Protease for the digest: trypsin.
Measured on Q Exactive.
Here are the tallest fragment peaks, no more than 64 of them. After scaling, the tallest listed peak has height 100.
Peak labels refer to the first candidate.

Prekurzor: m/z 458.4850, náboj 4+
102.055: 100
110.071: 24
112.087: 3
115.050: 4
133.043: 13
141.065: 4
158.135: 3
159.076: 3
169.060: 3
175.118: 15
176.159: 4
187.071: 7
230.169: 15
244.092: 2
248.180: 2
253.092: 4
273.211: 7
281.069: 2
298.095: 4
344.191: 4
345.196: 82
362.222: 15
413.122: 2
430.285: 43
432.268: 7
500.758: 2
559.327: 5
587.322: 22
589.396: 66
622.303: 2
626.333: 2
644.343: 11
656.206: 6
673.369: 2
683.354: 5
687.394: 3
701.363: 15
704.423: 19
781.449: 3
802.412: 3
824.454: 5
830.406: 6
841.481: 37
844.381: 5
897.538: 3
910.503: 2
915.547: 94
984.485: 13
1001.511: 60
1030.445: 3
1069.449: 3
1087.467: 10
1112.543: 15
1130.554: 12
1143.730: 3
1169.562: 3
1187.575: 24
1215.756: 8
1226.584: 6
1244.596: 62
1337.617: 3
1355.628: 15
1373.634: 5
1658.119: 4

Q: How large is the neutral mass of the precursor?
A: 1829.911 Da; that is (m/z − 1.00728) times 4.

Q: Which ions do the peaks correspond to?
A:
- y1 +R, 175.12
- y3 +GK[TMT6plex], 589.40
- y4 +D, 704.42
- y5 +H, 841.48
- y6 +C[Carbamidomethyl], 1001.51
- y7 +E, 1130.55
- y8 +G, 1187.58
- y9 +G, 1244.60
- y10 +E, 1373.63
- b1 +[TMT6plex]-D, 345.20
- b3 +IE, 587.32
- b4 +G, 644.34
- b5 +G, 701.36
- b6 +E, 830.41
- y4-NH3, 687.39
- y5-NH3, 824.45
- y6-NH3, 984.49
- y7-H2O, 1112.54
- y8-H2O, 1169.56
- y9-H2O, 1226.58
- y10-H2O, 1355.63
- b4-H2O, 626.33
- b5-H2O, 683.35
- a2, 430.29
- a3, 559.33
- a5, 673.37
- a6, 802.41
- internal GG, 115.05
- internal EG-CO, 159.08
- internal EG-H2O, 169.06
- internal EG, 187.07
- internal EGG, 244.09
- internal HD, 253.09
- internal C[Carbamidomethyl]H, 298.10
- internal C[Carbamidomethyl]HD, 413.12
- imm(E), 102.06
- imm(H), 110.07
- imm(R-NH3), 112.09
- imm(C(cam)), 133.04
- tag ion, 230.17

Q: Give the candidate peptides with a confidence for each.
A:
- [TMT6plex]-DIEGGEC[Carbamidomethyl]HDGK[TMT6plex]R | almost certain

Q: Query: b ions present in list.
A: b1, b3, b4, b5 and b6.

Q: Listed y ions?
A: y1, y3, y4, y5, y6, y7, y8, y9 and y10.

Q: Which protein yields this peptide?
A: Vacuolar protein sorting-associated protein 35 (NEMVEDRAFT_v1g161846, A7RRD4), residues 656 to 667 (other genes whose proteins hold it: 1).

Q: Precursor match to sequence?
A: The calculated m/z is 458.4847, so the error is +0.7 ppm.